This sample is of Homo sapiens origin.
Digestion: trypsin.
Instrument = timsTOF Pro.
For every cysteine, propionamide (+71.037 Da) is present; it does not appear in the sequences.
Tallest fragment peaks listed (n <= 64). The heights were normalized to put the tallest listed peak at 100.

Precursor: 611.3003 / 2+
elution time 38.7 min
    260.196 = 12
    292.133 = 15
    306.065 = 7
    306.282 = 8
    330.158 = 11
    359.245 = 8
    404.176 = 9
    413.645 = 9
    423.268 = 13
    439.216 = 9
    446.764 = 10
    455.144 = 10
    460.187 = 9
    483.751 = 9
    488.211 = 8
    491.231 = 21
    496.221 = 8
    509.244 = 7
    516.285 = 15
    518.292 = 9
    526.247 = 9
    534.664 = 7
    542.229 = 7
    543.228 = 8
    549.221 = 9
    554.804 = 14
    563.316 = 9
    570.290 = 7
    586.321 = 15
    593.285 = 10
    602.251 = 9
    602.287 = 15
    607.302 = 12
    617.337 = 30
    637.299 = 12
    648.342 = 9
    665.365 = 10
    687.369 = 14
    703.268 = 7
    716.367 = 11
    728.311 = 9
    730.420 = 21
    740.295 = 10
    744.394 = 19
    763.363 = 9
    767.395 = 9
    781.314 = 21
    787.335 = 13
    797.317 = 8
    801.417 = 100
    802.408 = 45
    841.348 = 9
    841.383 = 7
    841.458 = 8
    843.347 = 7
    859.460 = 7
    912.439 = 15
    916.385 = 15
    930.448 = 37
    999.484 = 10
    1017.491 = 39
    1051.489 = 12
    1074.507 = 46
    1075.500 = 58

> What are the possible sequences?
FGSEGGTYYIK
Confidence: 0.99

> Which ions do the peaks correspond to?
y2 at 260.20, b3 at 292.13, y3 at 423.27, b5-H2O at 460.19, y9^2 at 509.24, y4 at 586.32, precursor-H2O^2 at 602.29, y5 at 687.37, y6 at 744.39, b8-H2O at 781.31, y7 at 801.42, y8-H2O at 912.44, y8 at 930.45, y9-H2O at 999.48, y9 at 1017.49, y10 at 1074.51

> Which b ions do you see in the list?
b3.

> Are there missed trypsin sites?
No missed cleavages.